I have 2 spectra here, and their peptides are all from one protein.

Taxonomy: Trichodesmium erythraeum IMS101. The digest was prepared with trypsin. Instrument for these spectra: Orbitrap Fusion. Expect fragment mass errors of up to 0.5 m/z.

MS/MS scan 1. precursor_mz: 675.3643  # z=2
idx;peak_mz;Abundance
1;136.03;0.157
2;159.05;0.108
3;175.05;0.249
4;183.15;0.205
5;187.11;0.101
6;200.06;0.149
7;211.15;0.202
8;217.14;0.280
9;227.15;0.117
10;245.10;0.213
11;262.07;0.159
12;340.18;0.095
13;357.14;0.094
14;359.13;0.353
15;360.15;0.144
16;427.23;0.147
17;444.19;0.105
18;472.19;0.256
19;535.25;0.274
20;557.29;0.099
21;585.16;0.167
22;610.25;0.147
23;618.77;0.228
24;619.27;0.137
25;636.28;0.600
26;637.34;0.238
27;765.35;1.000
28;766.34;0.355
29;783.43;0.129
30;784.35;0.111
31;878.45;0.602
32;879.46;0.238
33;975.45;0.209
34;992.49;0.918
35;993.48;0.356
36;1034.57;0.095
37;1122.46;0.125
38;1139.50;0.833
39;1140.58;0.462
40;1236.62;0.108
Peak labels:
175.05 → y1 +R
535.25 → y5
636.28 → y6 +T
765.35 → y7 +E
878.45 → y8 +L
992.49 → y9 +N
1139.50 → y10 +F
1236.62 → y11 +P
618.77 → y11^2+
211.15 → b2 +LP
472.19 → b4 +FN
585.16 → b5 +L
975.45 → y9-NH3
1122.46 → y10-NH3
340.18 → b3-H2O
183.15 → a2
444.19 → a4
557.29 → a5
637.34 → y6 M+1
766.34 → y7 M+1
879.46 → y8 M+1
993.48 → y9 M+1
1140.58 → y10 M+1
Proposed peptide: LPFNLETGGVFR (prob. 99%)

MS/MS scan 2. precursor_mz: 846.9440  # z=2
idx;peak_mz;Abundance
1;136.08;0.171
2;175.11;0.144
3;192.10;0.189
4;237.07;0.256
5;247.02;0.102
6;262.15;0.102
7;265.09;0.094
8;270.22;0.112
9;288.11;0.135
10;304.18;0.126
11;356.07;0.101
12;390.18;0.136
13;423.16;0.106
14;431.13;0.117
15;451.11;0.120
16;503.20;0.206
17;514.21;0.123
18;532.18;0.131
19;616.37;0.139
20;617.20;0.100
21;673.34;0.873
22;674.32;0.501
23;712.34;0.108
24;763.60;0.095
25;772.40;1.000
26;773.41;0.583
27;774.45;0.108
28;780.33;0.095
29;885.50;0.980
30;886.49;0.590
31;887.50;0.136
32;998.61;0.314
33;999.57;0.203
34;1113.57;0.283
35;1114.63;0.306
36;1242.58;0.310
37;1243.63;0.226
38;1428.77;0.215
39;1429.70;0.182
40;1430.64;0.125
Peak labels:
175.11 → y1 +R
262.15 → y2 +S
390.18 → y3 +Q
503.20 → y4 +L
616.37 → y5 +L
673.34 → y6 +G
772.40 → y7 +V
885.50 → y8 +L
998.61 → y9 +I
1113.57 → y10 +D
1242.58 → y11 +E
1428.77 → y13 +GE
265.09 → b2 +YT
451.11 → b4 +GE
247.02 → b2-H2O
304.18 → b3-H2O
237.07 → a2
423.16 → a4
780.33 → a7
674.32 → y6 M+1
773.41 → y7 M+1
886.49 → y8 M+1
999.57 → y9 M+1
1243.63 → y11 M+1
1429.70 → y13 M+1
Proposed peptide: YTGEEDILVGLLQSR (prob. 99%)

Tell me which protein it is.
Amino acid adenylation domain (Tery_2968, Q110E8).

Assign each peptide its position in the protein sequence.
LPFNLETGGVFR (111-122), YTGEEDILVGLLQSR (269-283).

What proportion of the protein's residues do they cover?
Sequence coverage is 2% (27 of 1331 residues).